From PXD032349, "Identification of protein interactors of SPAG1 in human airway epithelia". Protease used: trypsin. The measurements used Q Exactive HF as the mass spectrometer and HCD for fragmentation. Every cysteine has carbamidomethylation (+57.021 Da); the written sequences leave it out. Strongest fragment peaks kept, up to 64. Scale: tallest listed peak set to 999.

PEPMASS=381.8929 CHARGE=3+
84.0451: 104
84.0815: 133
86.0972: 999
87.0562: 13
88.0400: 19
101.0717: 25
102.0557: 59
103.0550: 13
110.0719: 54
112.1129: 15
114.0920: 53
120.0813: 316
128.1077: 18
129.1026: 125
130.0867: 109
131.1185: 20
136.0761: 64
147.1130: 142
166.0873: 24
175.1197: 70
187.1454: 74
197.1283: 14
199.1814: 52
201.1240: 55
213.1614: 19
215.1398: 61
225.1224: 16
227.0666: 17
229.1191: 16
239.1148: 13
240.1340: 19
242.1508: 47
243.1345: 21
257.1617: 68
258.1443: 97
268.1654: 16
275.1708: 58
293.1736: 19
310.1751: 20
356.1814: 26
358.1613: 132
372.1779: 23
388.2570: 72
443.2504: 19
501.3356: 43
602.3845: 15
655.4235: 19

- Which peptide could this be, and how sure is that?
  LEDLATLIQK, 0.99

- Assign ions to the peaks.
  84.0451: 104 imm(E-H2O)
84.0815: 133 imm(K-NH3)
86.0972: 999 imm(L/I)
87.0562: 13 unknown
88.0400: 19 imm(D)
101.0717: 25 imm(Q)
102.0557: 59 imm(E)
103.0550: 13 unknown
110.0719: 54 unknown
112.1129: 15 unknown
114.0920: 53 unknown
120.0813: 316 unknown
128.1077: 18 unknown
129.1026: 125 y1-H2O+
130.0867: 109 y1-NH3+
131.1185: 20 unknown
136.0761: 64 unknown
147.1130: 142 y1+
166.0873: 24 unknown
175.1197: 70 unknown
187.1454: 74 unknown
197.1283: 14 unknown
199.1814: 52 unknown
201.1240: 55 internal-DL-CO
213.1614: 19 unknown
215.1398: 61 a2+
225.1224: 16 b2-H2O+
227.0666: 17 unknown
229.1191: 16 internal-DL
239.1148: 13 unknown
240.1340: 19 unknown
242.1508: 47 internal-IQ
243.1345: 21 b2+
257.1617: 68 y2-H2O+
258.1443: 97 y2-NH3+
268.1654: 16 unknown
275.1708: 58 y2+
293.1736: 19 unknown
310.1751: 20 unknown
356.1814: 26 unknown
358.1613: 132 b3+
372.1779: 23 unknown
388.2570: 72 y3+
443.2504: 19 unknown
501.3356: 43 y4+
602.3845: 15 y5+
655.4235: 19 y6-H2O+

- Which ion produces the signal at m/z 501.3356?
  Assignment for m/z 501.3356: y4+, i.e. the last 4 residues (LIQK), charge 1+.

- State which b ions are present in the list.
  b2 and b3.